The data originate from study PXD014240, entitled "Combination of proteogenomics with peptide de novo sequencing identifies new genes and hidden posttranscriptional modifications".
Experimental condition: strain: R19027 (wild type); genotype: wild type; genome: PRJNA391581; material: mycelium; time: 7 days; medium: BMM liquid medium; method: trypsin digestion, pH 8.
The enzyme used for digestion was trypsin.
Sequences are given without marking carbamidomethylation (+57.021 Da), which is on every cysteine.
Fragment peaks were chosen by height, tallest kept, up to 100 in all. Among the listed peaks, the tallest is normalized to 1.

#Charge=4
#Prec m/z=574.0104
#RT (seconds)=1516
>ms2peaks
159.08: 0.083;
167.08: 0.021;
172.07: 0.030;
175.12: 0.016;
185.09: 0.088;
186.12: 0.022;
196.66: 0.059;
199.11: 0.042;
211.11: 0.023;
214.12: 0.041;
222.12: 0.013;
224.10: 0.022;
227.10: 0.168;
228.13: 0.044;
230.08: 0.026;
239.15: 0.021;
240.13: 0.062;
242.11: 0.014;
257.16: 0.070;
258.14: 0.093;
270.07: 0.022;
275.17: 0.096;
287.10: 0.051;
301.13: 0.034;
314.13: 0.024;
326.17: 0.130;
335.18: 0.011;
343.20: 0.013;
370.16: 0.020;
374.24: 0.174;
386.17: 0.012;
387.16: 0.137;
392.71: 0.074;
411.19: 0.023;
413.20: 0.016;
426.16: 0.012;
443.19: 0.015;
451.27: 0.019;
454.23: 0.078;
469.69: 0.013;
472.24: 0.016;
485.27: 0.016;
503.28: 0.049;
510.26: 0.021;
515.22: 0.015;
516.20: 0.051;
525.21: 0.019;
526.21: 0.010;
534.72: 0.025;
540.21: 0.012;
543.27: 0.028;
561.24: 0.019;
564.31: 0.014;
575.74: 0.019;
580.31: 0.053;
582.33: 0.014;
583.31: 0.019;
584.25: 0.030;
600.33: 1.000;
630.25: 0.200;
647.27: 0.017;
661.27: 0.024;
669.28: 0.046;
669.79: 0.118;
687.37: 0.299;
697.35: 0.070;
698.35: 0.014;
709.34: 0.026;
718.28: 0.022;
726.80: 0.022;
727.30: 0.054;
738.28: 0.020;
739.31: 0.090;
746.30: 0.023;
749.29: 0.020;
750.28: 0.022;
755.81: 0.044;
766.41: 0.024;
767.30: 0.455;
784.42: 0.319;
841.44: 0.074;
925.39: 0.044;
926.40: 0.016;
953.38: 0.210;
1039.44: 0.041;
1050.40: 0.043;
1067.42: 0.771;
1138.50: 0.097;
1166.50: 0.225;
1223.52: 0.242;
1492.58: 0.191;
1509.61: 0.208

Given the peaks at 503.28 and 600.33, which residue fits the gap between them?
Here the gap is 97.05, a match for proline (P) with its residue mass of 97.05.

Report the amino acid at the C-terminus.
K = lysine.

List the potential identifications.
RDDENHWNVGNDGPSPEVQK - very high

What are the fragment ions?
internal PS-H2O 167.08 | internal GN 172.07 | internal PS 185.09 | internal NV-CO 186.12 | internal PE-CO 199.11 | internal NV 214.12 | internal GPS-H2O 224.10 | internal PE 227.10 | internal VQ 228.13 | internal ND 230.08 | internal GPS 242.11 | y2-H2O+ 257.16 | y2-NH3+ 258.14 | y2+ 275.17 | internal GND 287.10 | internal WN 301.13 | internal SPE 314.13 | internal PEV 326.17 | y6-H2O++ 335.18 | y3+ 374.24 | internal VGND 386.17 | b3+ 387.16 | y7++ 392.71 | internal PSPE 411.19 | internal SPEV 413.20 | internal PEVQ 454.23 | y4-H2O+ 485.27 | y4+ 503.28 | b4+ 516.20 | b8-H2O++ 525.21 | y5-NH3+ 583.31 | y5+ 600.33 | b5+ 630.25 | b11++ 669.28 | y6+ 687.37 | b12-NH3++ 718.28 | b12++ 726.80 | a6+ 739.31 | b13-H2O++ 746.30 | b6-NH3+ 750.28 | y7-H2O+ 766.41 | b6+ 767.30 | y7+ 784.42 | y8+ 841.44 | a7+ 925.39 | b7+ 953.38 | a8+ 1039.44 | b8-NH3+ 1050.40 | b8+ 1067.42 | a9+ 1138.50 | b9+ 1166.50 | b10+ 1223.52 | b13-NH3+ 1492.58 | b13+ 1509.61

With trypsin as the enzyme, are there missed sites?
The missed-cleavage count is 1, with no cut after R1.

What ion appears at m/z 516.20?
The ion b4+ gives the peak at m/z 516.20; it corresponds to the first 4 residues (RDDE), charge 1+.